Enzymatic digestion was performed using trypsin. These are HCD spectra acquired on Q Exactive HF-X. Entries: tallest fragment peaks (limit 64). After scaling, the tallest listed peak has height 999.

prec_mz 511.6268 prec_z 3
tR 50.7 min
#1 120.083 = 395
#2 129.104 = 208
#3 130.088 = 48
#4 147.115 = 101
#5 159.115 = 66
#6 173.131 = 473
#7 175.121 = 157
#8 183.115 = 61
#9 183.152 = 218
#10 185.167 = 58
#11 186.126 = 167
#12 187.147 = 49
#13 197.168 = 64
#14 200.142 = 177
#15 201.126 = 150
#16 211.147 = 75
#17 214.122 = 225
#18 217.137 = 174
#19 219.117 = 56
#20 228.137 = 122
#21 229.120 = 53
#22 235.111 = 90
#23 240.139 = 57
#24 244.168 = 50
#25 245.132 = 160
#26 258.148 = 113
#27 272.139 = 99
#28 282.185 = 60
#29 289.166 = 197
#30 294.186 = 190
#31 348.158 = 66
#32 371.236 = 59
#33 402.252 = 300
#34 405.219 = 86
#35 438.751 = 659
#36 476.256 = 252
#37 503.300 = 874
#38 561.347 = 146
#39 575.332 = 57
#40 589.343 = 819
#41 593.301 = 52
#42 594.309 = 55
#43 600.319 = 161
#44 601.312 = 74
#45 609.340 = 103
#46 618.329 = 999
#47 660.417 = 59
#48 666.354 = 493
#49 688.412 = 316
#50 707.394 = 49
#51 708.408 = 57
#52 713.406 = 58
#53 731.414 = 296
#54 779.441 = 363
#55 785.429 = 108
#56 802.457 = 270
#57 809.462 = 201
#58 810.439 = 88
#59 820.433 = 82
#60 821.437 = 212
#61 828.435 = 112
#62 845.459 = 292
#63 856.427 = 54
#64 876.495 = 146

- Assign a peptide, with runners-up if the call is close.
  KEFAIVNLDTLNR, 99%

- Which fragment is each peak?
  175.12 → y1
289.17 → y2
402.25 → y3
503.30 → y4
618.33 → y5
731.41 → y6
845.46 → y7
258.15 → b2
405.22 → b3
476.26 → b4
589.34 → b5
688.41 → b6
802.46 → b7
272.14 → y2-NH3
600.32 → y5-H2O
713.41 → y6-H2O
828.44 → y7-NH3
240.14 → b2-H2O
785.43 → b7-NH3
561.35 → a5
660.42 → a6
186.13 → VN-CO internal
200.14 → NL-CO internal
201.13 → LD-CO internal
214.12 → VN internal
219.12 → FA internal
228.14 → NL internal
229.12 → LD internal
348.16 → EFA internal
120.08 → immonium F

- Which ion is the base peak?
  What appears at m/z 618.329 is y5, namely the last 5 residues (DTLNR), charge 1+.

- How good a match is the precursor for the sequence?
  The theoretical value, m/z 511.6192, yields a relative error of +14.8 ppm.

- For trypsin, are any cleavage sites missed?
  Cleavage did not occur after K1; the total is 1.